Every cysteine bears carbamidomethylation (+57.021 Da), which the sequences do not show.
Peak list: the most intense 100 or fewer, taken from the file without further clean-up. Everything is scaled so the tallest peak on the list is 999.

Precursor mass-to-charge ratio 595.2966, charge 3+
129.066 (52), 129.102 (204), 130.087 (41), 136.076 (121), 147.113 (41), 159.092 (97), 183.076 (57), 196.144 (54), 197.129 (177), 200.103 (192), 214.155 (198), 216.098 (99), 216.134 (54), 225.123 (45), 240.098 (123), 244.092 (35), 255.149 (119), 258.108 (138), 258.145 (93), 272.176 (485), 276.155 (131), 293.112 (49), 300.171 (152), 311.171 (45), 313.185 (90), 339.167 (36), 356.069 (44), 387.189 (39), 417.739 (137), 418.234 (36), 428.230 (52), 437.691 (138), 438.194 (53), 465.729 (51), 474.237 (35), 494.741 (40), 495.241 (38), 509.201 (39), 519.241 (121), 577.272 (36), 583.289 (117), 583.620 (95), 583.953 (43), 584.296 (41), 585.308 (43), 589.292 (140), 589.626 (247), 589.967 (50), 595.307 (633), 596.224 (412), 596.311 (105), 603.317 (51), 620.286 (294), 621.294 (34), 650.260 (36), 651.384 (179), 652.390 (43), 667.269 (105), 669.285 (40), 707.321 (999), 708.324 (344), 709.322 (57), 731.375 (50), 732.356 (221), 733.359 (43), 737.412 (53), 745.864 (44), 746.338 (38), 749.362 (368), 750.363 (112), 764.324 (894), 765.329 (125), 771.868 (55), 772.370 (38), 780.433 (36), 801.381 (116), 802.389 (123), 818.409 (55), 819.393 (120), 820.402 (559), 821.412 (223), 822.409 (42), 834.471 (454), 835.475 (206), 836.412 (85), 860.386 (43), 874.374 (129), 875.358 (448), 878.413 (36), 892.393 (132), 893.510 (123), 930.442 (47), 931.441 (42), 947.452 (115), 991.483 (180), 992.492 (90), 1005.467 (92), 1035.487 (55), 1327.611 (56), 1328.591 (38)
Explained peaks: 147.11 y1 +K | 276.16 y2 +E | 519.24 y4 +NE | 620.29 y5 +T | 707.32 y6 +S | 820.40 y7 +L | 1035.49 y9 +SQ | 1327.61 y11 +YE | 771.87 y13++ +SK | 836.41 b7 | 819.39 b14++ | 129.10 y1-H2O | 130.09 y1-NH3 | 258.15 y2-H2O | 387.19 y3-H2O | 802.39 y7-H2O | 930.44 y8-H2O | 465.73 y8-H2O++ | 225.12 b2-NH3 | 311.17 b3-H2O | 603.32 b5-NH3 | 731.38 b6-H2O | 732.36 b6-NH3 | 818.41 b7-H2O | 947.45 b8-NH3 | 745.86 b13-H2O++ | 214.16 a2 | 589.29 p-H2O+++ | 589.63 p-NH3+++ | 136.08 imm(Y) | 621.29 y5 M+1 | 708.32 y6 M+1 | 709.32 y6 M+2 | 733.36 b6-NH3 M+1 | 772.37 y13++ M+1 | 821.41 y7 M+1 | 822.41 y7 M+2 | 931.44 y8-H2O M+1
Possible peptides:
- QLSKYESQLSTNEEK (confidence 99%)
Modified residues: none
Formula: C75H122N20O30
Theoretical neutral mass: 1782.8636 Da
Matched intensity: 39%
Cleavages seen: 10 of 14
Protein: Zinc transporter ZIP6 (SLC39A6, Q13433)

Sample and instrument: The origin of the sample is Homo sapiens. The protein sample was treated with trypsin for digestion. Precursors were fragmented using HCD.